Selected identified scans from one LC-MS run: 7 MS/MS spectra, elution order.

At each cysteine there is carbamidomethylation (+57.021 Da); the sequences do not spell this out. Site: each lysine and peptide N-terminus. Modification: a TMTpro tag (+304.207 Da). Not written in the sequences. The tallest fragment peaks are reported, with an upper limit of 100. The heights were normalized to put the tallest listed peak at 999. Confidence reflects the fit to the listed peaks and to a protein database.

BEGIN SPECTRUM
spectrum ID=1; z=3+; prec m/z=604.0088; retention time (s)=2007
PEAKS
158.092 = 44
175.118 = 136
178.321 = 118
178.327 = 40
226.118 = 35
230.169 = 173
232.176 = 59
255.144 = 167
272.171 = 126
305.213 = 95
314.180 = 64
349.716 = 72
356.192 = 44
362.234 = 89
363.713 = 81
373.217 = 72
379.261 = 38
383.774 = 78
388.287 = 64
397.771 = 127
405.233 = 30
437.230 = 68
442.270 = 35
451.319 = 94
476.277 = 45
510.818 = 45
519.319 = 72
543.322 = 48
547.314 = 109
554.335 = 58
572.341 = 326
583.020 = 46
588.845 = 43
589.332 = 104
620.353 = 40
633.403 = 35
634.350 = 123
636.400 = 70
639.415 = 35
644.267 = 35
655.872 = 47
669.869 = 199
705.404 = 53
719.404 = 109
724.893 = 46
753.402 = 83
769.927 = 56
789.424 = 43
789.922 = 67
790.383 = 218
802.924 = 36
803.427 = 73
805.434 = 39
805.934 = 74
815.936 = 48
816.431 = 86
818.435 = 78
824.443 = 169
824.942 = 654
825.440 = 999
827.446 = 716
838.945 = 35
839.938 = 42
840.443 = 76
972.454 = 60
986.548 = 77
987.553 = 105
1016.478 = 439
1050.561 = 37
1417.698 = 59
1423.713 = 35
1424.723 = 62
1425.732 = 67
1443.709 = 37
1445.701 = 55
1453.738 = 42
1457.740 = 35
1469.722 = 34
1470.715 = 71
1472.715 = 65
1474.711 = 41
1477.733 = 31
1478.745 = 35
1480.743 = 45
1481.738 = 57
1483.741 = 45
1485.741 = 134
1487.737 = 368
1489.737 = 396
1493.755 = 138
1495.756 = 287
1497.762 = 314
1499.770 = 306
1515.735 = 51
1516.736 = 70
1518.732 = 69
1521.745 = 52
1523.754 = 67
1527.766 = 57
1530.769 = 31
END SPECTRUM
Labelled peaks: 175.118 y1+ +R | 272.171 y2+ +P | 373.217 y3+ +T | 543.322 y5+ +AV | 790.383 y7+ +SC | 1016.478 y9+ +PE | 724.893 y10++ +K | 362.234 b1+ +G | 397.771 b2++ +K | 510.818 b4++ +PE | 554.335 b5++ +S | 634.350 b6++ +C | 669.869 b7++ +A | 719.404 b8++ +V | 769.927 b9++ +T | 158.092 y1-NH3+ | 255.144 y2-NH3+ | 356.192 y3-NH3+ | 305.213 cleaved tag
Best hit: GKPESCAVTPR
Confidence: 0.99
Backbone bonds with an ion: 9 of 10

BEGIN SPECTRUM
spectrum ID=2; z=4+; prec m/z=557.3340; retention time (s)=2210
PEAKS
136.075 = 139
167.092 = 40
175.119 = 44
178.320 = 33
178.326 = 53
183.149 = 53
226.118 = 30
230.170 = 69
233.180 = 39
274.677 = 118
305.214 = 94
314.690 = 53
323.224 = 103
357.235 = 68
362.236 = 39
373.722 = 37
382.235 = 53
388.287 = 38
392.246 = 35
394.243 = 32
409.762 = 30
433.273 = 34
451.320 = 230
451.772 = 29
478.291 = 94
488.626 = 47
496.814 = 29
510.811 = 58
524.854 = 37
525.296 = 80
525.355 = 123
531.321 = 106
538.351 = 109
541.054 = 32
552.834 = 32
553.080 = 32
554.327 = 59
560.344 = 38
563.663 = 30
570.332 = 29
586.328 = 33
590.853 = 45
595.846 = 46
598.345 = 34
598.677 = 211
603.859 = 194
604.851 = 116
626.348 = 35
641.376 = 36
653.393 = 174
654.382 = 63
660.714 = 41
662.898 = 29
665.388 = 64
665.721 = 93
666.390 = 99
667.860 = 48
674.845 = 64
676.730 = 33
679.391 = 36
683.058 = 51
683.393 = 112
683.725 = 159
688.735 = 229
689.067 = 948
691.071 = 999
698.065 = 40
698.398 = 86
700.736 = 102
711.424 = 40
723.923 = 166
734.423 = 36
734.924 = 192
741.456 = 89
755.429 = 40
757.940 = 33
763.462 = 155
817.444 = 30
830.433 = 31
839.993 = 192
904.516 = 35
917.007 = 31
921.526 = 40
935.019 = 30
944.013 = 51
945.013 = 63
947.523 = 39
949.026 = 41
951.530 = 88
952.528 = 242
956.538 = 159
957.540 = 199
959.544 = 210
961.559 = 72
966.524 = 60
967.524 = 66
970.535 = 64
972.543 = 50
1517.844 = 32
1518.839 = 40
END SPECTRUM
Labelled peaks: 451.320 y1+ +K | 538.351 y2+ +S | 763.462 y4+ +PQ | 382.235 y4++ | 560.344 y7++ +TVR | 603.859 y8++ +S | 653.393 y9++ +V | 734.924 y10++ +Y | 839.993 y12++ +PI | 392.246 b1+ +S | 274.677 b2++ +R | 510.811 b6++ | 554.327 b7++ +S | 604.851 b8++ +T | 654.382 b9++ +V | 488.626 b10+++ +R | 563.663 b12+++ +PQ | 373.722 y4-NH3++ | 451.772 y5-NH3++ | 531.321 b2-NH3+ | 314.690 b3-NH3++ | 741.456 b4-NH3+ | 904.516 b5-NH3+ | 595.846 b8-H2O++ | 723.923 b10-NH3++ | 552.834 p-H2O++++ | 553.080 p-NH3++++ | 136.075 Imm-Y | 305.214 cleaved tag
Best hit: SRPIYVSTVRPQSK
Confidence: 0.99
Backbone bonds with an ion: 11 of 13

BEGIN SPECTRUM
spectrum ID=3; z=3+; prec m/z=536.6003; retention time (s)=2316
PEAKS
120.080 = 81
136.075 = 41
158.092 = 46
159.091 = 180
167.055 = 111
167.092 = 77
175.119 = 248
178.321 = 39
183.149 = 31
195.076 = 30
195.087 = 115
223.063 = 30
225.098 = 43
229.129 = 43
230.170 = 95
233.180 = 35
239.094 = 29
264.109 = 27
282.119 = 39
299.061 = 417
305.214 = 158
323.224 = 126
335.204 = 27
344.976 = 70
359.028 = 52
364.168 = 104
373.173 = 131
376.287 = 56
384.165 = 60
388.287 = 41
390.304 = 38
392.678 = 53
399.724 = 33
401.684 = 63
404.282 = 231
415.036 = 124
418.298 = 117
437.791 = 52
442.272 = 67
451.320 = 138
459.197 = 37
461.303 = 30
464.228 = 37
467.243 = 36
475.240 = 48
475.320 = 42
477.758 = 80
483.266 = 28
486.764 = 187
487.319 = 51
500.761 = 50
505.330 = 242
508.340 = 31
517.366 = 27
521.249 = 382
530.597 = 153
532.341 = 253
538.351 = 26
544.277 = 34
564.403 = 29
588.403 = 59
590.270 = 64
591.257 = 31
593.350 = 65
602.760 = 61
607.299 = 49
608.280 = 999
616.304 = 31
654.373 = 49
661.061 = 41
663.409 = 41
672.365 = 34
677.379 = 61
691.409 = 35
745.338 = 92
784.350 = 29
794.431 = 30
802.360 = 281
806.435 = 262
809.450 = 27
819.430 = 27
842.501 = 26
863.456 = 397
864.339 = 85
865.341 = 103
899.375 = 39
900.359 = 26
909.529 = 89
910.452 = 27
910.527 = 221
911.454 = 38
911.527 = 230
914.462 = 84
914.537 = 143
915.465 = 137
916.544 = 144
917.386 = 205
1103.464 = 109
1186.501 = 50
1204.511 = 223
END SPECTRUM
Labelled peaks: 175.119 y1+ +R | 464.228 y4+ +SMA | 521.249 y5+ +G | 608.280 y6+ +S | 745.338 y7+ +H | 373.173 y7++ | 802.360 y8+ +G | 401.684 y8++ | 917.386 y9+ +D | 459.197 y9++ | 1103.464 y10+ +W | 1204.511 y11+ +T | 602.760 y11++ | 404.282 b1+ +V | 505.330 b2+ +T | 691.409 b3+ +W | 806.435 b4+ +D | 863.456 b5+ +G | 500.761 b6++ +H | 544.277 b7++ +S | 616.304 b9++ +GS | 158.092 y1-NH3+ | 229.129 y2-NH3+ | 590.270 y6-H2O+ | 591.257 y6-NH3+ | 364.168 y7-H2O++ | 784.350 y8-H2O+ | 392.678 y8-H2O++ | 899.375 y9-H2O+ | 900.359 y9-NH3+ | 1186.501 y11-H2O+ | 487.319 b2-H2O+ | 607.299 b9-H2O++ | 376.287 a1+ | 663.409 a3+ | 530.597 p-H2O+++ | 167.092 internal GH-CO | 195.087 internal GH | 225.098 internal HS | 264.109 internal GHS-H2O | 282.119 internal GHS | 159.091 Imm-W | 305.214 cleaved tag
Best hit: VTWDGHSGSMAR
Confidence: 0.99
Backbone bonds with an ion: 10 of 11

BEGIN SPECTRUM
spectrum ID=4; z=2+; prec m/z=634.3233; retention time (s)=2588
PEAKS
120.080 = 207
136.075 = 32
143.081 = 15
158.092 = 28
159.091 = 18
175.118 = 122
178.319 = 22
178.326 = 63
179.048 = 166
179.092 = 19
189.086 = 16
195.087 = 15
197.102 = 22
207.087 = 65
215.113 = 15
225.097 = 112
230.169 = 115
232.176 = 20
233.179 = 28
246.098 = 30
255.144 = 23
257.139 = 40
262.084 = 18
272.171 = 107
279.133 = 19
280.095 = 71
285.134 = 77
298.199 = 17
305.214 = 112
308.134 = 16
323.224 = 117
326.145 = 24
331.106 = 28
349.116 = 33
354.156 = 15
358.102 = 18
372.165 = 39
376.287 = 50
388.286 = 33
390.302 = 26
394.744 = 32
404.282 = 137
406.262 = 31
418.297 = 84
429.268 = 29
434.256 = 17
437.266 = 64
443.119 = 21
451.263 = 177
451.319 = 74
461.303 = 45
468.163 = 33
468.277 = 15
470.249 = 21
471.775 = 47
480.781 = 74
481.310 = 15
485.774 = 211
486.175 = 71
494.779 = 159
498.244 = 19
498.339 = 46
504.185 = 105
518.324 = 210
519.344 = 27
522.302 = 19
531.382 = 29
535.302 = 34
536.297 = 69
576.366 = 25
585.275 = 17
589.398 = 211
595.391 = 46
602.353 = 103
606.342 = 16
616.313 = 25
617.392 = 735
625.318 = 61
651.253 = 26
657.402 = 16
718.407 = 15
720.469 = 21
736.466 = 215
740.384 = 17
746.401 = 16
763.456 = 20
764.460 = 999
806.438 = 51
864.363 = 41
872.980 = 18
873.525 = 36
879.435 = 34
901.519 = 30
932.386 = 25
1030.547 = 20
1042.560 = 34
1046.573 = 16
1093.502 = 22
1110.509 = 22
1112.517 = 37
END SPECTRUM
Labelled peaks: 179.048 y1+ +C | 280.095 y2+ +T | 504.185 y4+ +HS | 651.253 y5+ +F | 864.363 y8+ +GGV | 404.282 b1+ +V | 461.303 b2+ +G | 518.324 b3+ +G | 617.392 b4+ +V | 764.460 b5+ +F | 901.519 b6+ +H | 451.263 b6++ | 494.779 b7++ +S | 262.084 y2-H2O+ | 349.116 y3-H2O+ | 486.175 y4-H2O+ | 485.774 b7-H2O++ | 536.297 b8-H2O++ | 376.287 a1+ | 589.398 a4+ | 736.466 a5+ | 873.525 a6+ | 625.318 p-H2O++ | 189.086 internal ST | 197.102 internal HS-CO | 207.087 internal HS-H2O | 225.097 internal HS | 257.139 internal FH-CO | 285.134 internal FH | 308.134 internal HST-H2O | 326.145 internal HST | 354.156 internal FHS-H2O | 372.165 internal FHS | 120.080 Imm-F | 305.214 cleaved tag
Best hit: VGGVFHSTC
Confidence: 0.99
Backbone bonds with an ion: 8 of 8

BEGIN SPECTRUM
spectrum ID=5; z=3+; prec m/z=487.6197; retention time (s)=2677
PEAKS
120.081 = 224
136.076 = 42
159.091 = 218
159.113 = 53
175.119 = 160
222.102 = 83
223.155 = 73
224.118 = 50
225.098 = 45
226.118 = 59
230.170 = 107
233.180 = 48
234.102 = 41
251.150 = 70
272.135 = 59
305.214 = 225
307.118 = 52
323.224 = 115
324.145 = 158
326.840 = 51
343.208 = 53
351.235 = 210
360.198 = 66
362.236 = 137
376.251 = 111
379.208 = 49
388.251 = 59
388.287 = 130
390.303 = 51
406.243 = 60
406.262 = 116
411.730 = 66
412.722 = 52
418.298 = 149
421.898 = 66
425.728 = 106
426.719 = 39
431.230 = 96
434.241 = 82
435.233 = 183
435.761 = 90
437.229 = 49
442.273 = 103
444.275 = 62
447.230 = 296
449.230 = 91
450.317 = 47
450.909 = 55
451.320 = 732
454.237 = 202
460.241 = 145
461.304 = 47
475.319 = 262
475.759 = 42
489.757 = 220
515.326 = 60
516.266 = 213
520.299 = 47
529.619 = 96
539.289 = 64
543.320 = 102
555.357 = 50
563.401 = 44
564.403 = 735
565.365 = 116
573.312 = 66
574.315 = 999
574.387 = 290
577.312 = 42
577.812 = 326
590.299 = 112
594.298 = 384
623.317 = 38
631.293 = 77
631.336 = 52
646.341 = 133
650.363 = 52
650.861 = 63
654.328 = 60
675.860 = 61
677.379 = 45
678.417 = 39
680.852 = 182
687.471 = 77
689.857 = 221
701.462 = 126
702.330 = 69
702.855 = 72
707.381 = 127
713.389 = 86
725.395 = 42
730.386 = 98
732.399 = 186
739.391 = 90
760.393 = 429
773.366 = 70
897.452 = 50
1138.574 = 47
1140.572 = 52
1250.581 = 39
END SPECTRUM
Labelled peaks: 451.320 y1+ +K | 564.403 y2+ +L | 701.462 y3+ +H | 351.235 y3++ | 444.275 y4++ +W | 362.236 b1+ +G | 574.315 b3+ +PD | 760.393 b4+ +W | 897.452 b5+ +H | 449.230 b5++ | 435.761 y4-NH3++ | 732.399 a4+ | 437.229 internal WHL | 159.091 Imm-W | 305.214 cleaved tag
Best hit: GPDWHLK
Confidence: 0.99
Backbone bonds with an ion: 5 of 6

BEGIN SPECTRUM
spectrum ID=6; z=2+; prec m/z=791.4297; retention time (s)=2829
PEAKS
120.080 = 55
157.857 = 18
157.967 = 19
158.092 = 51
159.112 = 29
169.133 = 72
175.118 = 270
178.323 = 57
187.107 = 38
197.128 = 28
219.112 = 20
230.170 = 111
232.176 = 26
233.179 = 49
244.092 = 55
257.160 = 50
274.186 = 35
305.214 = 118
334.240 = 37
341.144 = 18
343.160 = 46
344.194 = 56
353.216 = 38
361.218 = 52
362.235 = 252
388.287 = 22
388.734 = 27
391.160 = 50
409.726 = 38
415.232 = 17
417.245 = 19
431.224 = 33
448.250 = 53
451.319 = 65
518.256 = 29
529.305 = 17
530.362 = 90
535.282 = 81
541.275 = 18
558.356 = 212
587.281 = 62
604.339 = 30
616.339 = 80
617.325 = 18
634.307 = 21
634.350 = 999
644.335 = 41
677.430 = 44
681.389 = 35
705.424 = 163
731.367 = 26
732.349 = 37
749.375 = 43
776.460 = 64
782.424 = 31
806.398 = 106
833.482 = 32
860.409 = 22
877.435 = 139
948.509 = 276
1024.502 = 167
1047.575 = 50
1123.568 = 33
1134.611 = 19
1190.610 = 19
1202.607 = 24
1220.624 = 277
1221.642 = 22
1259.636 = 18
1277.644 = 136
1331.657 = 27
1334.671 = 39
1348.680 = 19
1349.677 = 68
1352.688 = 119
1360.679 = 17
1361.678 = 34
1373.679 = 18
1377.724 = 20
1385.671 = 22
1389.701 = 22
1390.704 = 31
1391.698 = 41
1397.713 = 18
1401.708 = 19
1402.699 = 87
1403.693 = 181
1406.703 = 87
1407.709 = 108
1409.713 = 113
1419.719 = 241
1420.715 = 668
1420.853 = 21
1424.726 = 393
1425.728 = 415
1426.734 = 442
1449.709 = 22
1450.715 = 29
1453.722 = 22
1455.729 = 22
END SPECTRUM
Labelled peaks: 175.118 y1+ +R | 274.186 y2+ +V | 361.218 y3+ +S | 448.250 y4+ +S | 535.282 y5+ +S | 634.350 y6+ +V | 749.375 y7+ +D | 806.398 y8+ +G | 877.435 y9+ +A | 1024.502 y10+ +F | 1123.568 y11+ +V | 1220.624 y12+ +P | 362.235 b1+ +G | 558.356 b3+ +PV | 705.424 b4+ +F | 776.460 b5+ +A | 833.482 b6+ +G | 948.509 b7+ +D | 1047.575 b8+ +V | 1134.611 b9+ +S | 1221.642 b10+ +S | 158.092 y1-NH3+ | 257.160 y2-NH3+ | 344.194 y3-NH3+ | 431.224 y4-NH3+ | 518.256 y5-NH3+ | 616.339 y6-H2O+ | 617.325 y6-NH3+ | 731.367 y7-H2O+ | 732.349 y7-NH3+ | 860.409 y9-NH3+ | 1202.607 y12-H2O+ | 334.240 a1+ | 530.362 a3+ | 677.430 a4+ | 782.424 p-H2O++ | 159.112 internal VS-CO | 169.133 internal PV-CO | 187.107 internal VS | 197.128 internal PV | 219.112 internal FA | 244.092 internal AGD | 343.160 internal AGDV | 391.160 internal FAGD | 415.232 internal PVFA | 587.281 internal PVFAGD | 120.080 Imm-F | 305.214 cleaved tag
Best hit: GPVFAGDVSSSVR
Confidence: 0.99
Backbone bonds with an ion: 12 of 12

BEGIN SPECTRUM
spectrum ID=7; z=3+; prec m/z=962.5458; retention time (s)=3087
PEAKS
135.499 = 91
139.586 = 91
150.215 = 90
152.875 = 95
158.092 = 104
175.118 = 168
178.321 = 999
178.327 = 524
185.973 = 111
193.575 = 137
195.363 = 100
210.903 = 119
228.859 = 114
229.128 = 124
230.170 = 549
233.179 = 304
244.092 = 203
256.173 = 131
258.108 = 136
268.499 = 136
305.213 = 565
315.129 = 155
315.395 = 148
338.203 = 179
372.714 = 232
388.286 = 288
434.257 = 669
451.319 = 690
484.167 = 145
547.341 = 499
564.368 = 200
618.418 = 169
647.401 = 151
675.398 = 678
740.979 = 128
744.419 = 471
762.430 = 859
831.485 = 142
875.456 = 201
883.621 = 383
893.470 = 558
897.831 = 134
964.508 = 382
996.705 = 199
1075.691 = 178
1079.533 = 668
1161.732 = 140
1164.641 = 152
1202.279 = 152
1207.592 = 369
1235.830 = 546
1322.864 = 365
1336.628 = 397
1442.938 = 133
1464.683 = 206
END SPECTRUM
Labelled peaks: 451.319 y1+ +K | 883.621 y2+ +K | 996.705 y3+ +I | 1235.830 y6+ +PAA | 618.418 y6++ | 1322.864 y7+ +S | 434.257 b1+ +E | 547.341 b2+ +L | 675.398 b3+ +Q | 762.430 b4+ +S | 893.470 b5+ +M | 964.508 b6+ +A | 1079.533 b7+ +D | 1207.592 b8+ +Q | 1336.628 b9+ +E | 1464.683 b10+ +Q | 744.419 b4-H2O+ | 875.456 b5-H2O+ | 647.401 a3+ | 244.092 internal DQ | 258.108 internal QE | 315.129 internal ADQ | 305.213 cleaved tag
Best hit: ELQSMADQEQVSPAAIKK
Confidence: 0.99
Backbone bonds with an ion: 15 of 17

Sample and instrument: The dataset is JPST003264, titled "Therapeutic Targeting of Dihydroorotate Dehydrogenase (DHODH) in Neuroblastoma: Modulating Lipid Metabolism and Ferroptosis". Organism of origin: Homo sapiens. Conditions of this sample: strain: SK-N-BE(2)C; material: cells; medium: DMEM with 10% fetal bovine serum; mixed conditions: Regorafenib vs DMSO vehicle, DHODH shRNA knockdown vs LacZ control; fraction: fraction 7. For digestion, trypsin was used. Instrument used: Orbitrap Fusion Lumos. Fragmentation used: HCD.